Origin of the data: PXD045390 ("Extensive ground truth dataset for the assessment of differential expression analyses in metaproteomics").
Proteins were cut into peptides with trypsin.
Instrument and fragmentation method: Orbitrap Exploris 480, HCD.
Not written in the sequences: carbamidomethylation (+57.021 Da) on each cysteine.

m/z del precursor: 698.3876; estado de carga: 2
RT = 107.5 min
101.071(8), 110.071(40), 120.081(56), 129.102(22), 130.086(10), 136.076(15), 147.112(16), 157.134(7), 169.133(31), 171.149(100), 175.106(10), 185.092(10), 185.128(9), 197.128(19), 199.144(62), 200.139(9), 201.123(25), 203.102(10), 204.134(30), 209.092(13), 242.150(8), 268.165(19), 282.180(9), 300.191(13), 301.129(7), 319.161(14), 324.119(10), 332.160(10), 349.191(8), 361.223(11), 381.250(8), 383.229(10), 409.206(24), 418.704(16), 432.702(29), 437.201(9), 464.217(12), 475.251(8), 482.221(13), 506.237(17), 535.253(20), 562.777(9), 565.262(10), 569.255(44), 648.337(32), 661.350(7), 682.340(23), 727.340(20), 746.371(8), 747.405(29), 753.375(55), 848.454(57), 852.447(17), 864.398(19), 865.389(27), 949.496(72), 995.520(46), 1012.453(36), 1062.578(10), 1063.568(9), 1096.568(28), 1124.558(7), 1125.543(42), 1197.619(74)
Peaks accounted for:
  147.112 y1+ +K
  349.191 y3+ +MA
  464.217 y4+ +D
  535.253 y5+ +A
  648.337 y6+ +I
  747.405 y7+ +V
  848.454 y8+ +T
  995.520 y9+ +F
  1096.568 y10+ +T
  1197.619 y11+ +T
  199.144 b2+ +VV
  300.191 b3+ +T
  129.102 y1-H2O+
  130.086 y1-NH3+
  200.139 y2-H2O+
  201.123 y2-NH3+
  332.160 y3-NH3+
  282.180 b3-H2O+
  383.229 b4-H2O+
  171.149 a2+
  157.134 internal IA-CO
  175.106 internal TT-CO
  185.092 internal TT-H2O
  185.128 internal IA
  203.102 internal TT
  120.081 imm F
Candidate sequences:
#1 VVTTFTVIADMAK: 90%
Calculated mass: 1394.7479 Da
Matched intensity: 48%
Bonds covered: 10 of 12
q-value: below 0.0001
Residues the ladder does not order: M11-A12
Probable second peptide in the scan: QPDIQYHFLPVAISYDGK, charge 3, m/z 697.69; its peaks: y2+ 204.134, y3+ 319.161, y4+ 482.221, y5+ 569.255, y6+ 682.340, y7+ 753.375, y8+ 852.447, y9+ 949.496, y10+ 1062.578